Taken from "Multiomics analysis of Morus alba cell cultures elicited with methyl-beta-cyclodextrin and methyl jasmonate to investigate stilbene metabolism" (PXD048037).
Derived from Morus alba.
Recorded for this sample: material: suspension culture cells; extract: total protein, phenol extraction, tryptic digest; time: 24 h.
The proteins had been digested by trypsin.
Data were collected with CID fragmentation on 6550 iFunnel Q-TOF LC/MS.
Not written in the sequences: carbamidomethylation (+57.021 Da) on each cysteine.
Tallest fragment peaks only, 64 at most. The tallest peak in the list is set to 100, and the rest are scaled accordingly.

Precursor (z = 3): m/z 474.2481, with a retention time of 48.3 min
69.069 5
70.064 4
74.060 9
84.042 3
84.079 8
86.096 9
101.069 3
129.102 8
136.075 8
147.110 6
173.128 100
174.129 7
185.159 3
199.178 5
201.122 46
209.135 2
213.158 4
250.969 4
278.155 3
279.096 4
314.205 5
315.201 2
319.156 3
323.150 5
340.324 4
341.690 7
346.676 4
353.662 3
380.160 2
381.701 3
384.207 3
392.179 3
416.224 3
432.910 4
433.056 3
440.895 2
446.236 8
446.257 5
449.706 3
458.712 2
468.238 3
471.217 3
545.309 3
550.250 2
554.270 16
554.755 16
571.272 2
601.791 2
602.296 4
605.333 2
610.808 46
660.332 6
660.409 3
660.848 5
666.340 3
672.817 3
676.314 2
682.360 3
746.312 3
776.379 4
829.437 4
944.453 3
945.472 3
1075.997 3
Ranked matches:
1. TVLYDFHVANGGK	99%
Modified residues: none; Formula: C65H97N17O19; Monoisotopic mass: 1419.7147 Da; Mass error: +5.5 ppm; Precursor neutral mass: 1419.722 Da
Fragment annotation:
147.110,y(1)
74.060,y(1)^2
446.236,y(5)
545.309,y(6)
682.360,y(7)
341.690,y(7)^2
829.437,y(8)
944.453,y(9)
554.270,y(10)^2
610.808,y(11)^2
660.332,y(12)^2
201.122,b(2)
314.205,b(3)
129.102,y(1)-H2O
601.791,y(11)-H2O^2
602.296,y(11)-NH3^2
173.128,a(2)
468.238,prec-H2O^3
213.158,internal VL
279.096,internal YD
392.179,internal LYD
84.079,K-NH3 immonium
86.096,L/I immonium
136.075,Y immonium
174.129,a(2)+i